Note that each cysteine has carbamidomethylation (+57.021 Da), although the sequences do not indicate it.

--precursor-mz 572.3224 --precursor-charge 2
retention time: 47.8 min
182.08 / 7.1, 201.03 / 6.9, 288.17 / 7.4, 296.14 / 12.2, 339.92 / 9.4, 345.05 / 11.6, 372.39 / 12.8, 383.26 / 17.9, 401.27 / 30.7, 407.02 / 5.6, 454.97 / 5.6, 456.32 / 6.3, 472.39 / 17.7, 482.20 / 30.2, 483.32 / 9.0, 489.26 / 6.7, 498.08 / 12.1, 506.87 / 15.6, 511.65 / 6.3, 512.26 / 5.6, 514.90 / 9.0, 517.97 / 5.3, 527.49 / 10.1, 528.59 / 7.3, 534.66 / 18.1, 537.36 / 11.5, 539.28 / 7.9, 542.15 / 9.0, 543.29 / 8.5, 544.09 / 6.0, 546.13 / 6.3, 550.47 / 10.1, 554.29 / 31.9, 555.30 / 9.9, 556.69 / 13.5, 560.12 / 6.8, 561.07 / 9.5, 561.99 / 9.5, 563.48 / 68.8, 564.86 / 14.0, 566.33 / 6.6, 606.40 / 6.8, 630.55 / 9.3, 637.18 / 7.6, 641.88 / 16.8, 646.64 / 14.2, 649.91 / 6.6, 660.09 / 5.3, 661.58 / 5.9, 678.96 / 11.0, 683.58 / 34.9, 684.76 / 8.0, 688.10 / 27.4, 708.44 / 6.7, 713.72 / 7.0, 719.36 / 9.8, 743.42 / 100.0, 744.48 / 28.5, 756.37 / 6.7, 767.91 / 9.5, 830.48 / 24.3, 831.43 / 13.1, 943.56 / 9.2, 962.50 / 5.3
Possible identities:
1. LSLSPGERATL: 99%
Chemical formula: C49H86N14O17; Intensity explained: 42%; Bonds covered: 4 of 10; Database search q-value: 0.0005; Order not fixed by the main ion series: L1-S2, P5-A9, T10-L11
Fragment matches:
182.08 / 7.1 [?], 201.03 / 6.9 [b2], 288.17 / 7.4 [?], 296.14 / 12.2 [b3-18], 339.92 / 9.4 [?], 345.05 / 11.6 [?], 372.39 / 12.8 [y7^2], 383.26 / 17.9 [b4-18], 401.27 / 30.7 [b4], 407.02 / 5.6 [?], 454.97 / 5.6 [?], 456.32 / 6.3 [b9^2], 472.39 / 17.7 [y9^2], 482.20 / 30.2 [?], 483.32 / 9.0 [?], 489.26 / 6.7 [?], 498.08 / 12.1 [?], 506.87 / 15.6 [b10^2 or y10-18^2], 511.65 / 6.3 [?], 512.26 / 5.6 [?], 514.90 / 9.0 [?], 517.97 / 5.3 [?], 527.49 / 10.1 [?], 528.59 / 7.3 [?], 534.66 / 18.1 [?], 537.36 / 11.5 [b6-18], 539.28 / 7.9 [?], 542.15 / 9.0 [?], 543.29 / 8.5 [?], 544.09 / 6.0 [?], 546.13 / 6.3 [?], 550.47 / 10.1 [?], 554.29 / 31.9 [?], 555.30 / 9.9 [?], 556.69 / 13.5 [?], 560.12 / 6.8 [?], 561.07 / 9.5 [?], 561.99 / 9.5 [?], 563.48 / 68.8 [parent-18^2], 564.86 / 14.0 [?], 566.33 / 6.6 [?], 606.40 / 6.8 [?], 630.55 / 9.3 [?], 637.18 / 7.6 [?], 641.88 / 16.8 [?], 646.64 / 14.2 [?], 649.91 / 6.6 [?], 660.09 / 5.3 [?], 661.58 / 5.9 [?], 678.96 / 11.0 [?], 683.58 / 34.9 [?], 684.76 / 8.0 [?], 688.10 / 27.4 [?], 708.44 / 6.7 [?], 713.72 / 7.0 [?], 719.36 / 9.8 [?], 743.42 / 100.0 [y7], 744.48 / 28.5 [y7+i], 756.37 / 6.7 [?], 767.91 / 9.5 [?], 830.48 / 24.3 [y8], 831.43 / 13.1 [y8+i], 943.56 / 9.2 [y9], 962.50 / 5.3 [?]

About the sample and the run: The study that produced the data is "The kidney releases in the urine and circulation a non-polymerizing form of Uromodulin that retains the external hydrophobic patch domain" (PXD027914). The analysed material came from Homo sapiens. Sample details: method: Orbitrap Fusion Lumos, chymotrypsin digest, CID. The protease used was chymotrypsin. MS2 fragmentation method: CID. Fragment masses are of low resolution, good to about 0.5 m/z.